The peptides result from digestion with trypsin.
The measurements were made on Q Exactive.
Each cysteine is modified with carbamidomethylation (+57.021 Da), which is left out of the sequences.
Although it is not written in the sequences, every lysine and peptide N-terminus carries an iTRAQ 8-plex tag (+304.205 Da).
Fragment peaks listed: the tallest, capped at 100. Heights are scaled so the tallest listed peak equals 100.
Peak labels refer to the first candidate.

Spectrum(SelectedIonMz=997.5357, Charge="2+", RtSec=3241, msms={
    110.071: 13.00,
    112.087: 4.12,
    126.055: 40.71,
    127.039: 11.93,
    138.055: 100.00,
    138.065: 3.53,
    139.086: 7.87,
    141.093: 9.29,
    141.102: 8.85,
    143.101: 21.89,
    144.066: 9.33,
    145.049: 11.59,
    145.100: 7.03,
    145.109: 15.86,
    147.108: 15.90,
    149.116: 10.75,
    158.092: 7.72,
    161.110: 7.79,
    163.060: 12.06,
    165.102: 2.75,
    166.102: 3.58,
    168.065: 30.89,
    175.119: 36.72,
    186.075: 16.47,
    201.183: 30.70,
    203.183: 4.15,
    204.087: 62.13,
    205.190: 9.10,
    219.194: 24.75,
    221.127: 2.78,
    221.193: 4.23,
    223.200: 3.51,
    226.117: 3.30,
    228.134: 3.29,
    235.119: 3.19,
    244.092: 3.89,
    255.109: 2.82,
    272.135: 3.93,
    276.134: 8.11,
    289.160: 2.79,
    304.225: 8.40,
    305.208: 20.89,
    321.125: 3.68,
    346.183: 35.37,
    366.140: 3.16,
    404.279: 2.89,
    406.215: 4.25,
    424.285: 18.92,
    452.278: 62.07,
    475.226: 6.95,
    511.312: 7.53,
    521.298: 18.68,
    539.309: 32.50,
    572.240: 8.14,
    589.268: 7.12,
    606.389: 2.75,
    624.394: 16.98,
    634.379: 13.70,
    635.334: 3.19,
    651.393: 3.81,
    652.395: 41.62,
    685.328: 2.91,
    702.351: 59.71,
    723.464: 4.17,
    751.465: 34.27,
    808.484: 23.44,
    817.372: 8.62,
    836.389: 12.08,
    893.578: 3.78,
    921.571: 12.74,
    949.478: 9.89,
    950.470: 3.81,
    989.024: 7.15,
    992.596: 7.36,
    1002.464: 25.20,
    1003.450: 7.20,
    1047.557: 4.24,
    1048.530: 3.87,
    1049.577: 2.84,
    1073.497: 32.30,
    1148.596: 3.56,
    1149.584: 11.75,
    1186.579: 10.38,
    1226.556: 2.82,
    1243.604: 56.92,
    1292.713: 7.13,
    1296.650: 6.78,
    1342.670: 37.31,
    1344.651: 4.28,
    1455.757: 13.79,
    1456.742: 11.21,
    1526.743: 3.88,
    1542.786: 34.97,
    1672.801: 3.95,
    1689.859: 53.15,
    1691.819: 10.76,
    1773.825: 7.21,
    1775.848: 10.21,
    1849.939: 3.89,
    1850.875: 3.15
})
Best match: no peptide assigned
Precursor neutral mass: 1993.057 Da